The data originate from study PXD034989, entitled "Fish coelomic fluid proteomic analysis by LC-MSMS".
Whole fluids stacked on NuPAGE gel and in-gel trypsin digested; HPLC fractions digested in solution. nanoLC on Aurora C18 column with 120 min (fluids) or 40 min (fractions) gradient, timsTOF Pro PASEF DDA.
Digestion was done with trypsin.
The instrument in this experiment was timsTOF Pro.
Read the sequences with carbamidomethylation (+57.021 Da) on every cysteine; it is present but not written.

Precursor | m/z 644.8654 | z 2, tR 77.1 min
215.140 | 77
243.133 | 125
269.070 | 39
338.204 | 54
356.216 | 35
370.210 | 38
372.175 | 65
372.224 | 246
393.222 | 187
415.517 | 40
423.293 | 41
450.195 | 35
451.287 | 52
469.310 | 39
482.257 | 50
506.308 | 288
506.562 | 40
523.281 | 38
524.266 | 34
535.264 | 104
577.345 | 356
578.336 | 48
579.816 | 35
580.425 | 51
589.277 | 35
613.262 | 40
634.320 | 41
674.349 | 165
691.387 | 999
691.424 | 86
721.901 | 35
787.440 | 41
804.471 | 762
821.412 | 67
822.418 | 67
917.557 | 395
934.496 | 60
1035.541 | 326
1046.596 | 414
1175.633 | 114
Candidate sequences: {"LEELINAIAFR": 0.99}
Chemical formula: C59H97N15O17
Precursor mass error: -1.9 ppm
Explained intensity: 69%
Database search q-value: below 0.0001
Source protein: Complement component bfb (bfb, A0A6P6M0Z1)
Position in protein: 361-371
Neutral mass: 1287.716 Da
Peak annotations: 691.39 = y6 | 804.47 = y7 | 1046.60 = y9 | 917.56 = y8 | 577.35 = y5 | 506.31 = y4 | 393.22 = y3 | 243.13 = b2 | 1175.63 = y10 | 215.14 = a2 | 372.18 = b3 | 338.20 = internal ELI-H2O | 787.44 = y7-NH3 | 370.21 = internal NAIA | 579.82 = y10-NH3++ | 356.22 = internal ELI